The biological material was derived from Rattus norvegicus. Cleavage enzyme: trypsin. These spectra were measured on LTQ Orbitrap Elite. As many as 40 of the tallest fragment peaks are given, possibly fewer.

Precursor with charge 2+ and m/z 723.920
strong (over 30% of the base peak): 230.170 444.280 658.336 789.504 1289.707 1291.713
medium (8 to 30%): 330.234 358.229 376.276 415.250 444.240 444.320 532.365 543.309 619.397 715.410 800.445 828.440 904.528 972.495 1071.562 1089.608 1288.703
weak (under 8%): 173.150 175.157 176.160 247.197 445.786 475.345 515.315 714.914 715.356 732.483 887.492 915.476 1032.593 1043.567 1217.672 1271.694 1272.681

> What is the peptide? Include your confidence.
[+229.1629]-QGQDGLSGVK[+229.1629] (prob. 99%)

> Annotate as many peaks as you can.
230.170  whole tag
330.234  a(1)
358.229  b(1)
376.276  y(1)
415.250  b(2)
475.345  y(2)
515.315  a(3)
532.365  y(3)
543.309  b(3)
619.397  y(4)
658.336  b(4)
714.914  prec-H2O++
715.356  b(5)
715.410  prec-NH3++
732.483  y(5)
789.504  y(6)
800.445  a(6)
828.440  b(6)
904.528  y(7)
915.476  b(7)
972.495  b(8)
1032.593  y(8)
1043.567  a(9)
1071.562  b(9)
1089.608  y(9)

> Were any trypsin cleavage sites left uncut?
There are none.

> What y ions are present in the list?
y1, y2, y3, y4, y5, y6, y7, y8 and y9.

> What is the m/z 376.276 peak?
Ion: y(1). m/z: 376.276. Corresponds to the last residue (K), charge 1+.